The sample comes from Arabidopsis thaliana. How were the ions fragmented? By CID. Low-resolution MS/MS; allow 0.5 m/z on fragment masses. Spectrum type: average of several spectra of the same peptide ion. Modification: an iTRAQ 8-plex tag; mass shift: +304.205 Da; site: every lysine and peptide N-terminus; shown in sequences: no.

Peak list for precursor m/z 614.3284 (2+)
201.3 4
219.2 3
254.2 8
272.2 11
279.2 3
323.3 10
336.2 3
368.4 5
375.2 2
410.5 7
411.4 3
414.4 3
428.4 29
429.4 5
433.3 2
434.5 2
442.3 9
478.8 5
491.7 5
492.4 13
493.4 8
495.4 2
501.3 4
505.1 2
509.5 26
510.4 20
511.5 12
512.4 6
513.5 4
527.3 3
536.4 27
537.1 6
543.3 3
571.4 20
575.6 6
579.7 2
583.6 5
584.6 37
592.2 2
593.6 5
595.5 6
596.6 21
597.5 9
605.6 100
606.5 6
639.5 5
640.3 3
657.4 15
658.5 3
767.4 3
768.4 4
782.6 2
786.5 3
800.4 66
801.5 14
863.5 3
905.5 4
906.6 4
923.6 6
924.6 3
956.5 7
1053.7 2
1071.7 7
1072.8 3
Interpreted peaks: y2 +PR at 272.2, y3 +R at 428.4, y6 +GGD at 657.4, y7 +E at 786.5, b1 +H at 442.3, b2 +E at 571.4, b5 +GGD at 800.4, b6 +R at 956.5, b7 +P at 1053.7, y2-H2O at 254.2, y6-H2O at 639.5, y7-H2O at 768.4, a1 at 414.4, precursor-H2O 2+ at 605.6, y3 isotope at 429.4, y6 isotope at 658.5, b5 isotope at 801.5
Assignment: HEGGDRPR, 99%
Formula: C43[13C]7H82N19[15N]O16
Calculated monoisotopic mass: 1226.6423 Da
Intensity explained: 48%
Bonds covered: 5 of 7
Taxon: Arabidopsis thaliana